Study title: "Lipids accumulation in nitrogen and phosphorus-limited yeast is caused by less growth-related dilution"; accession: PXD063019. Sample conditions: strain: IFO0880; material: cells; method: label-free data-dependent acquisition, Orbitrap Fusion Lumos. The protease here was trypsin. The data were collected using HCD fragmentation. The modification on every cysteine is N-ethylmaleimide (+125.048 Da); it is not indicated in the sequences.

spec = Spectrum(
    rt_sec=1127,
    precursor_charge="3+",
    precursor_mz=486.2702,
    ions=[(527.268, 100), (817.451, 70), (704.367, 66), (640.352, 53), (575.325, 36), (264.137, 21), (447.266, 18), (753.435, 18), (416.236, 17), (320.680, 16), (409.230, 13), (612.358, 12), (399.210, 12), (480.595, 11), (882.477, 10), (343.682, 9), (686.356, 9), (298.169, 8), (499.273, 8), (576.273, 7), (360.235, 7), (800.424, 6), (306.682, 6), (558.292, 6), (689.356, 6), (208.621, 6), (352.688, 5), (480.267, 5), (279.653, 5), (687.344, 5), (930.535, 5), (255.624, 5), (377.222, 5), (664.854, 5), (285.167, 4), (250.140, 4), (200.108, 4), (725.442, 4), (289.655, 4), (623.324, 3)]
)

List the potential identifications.
RGANQILEQSGRK - firm, 99%

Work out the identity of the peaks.
y3 (360.24), y4 (447.27), y5 (575.33), y6 (704.37), y6++ (352.69), y7 (817.45), y7++ (409.23), y8 (930.54), b3 (285.17), b4 (399.21), b4++ (200.11), b5 (527.27), b5++ (264.14), b6 (640.35), b6++ (320.68), b7 (753.44), b7++ (377.22), b8 (882.48), y5-NH3++ (279.65), y6-H2O (686.36), y6-NH3 (687.34), y6-H2O++ (343.68), y7-NH3 (800.42), b5-NH3++ (255.62), b6-NH3 (623.32), a5 (499.27), a6 (612.36), a7 (725.44), precursor-H2O+++ (480.27), precursor-NH3+++ (480.60)

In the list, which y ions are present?
y3, y4, y5, y6, y7 and y8.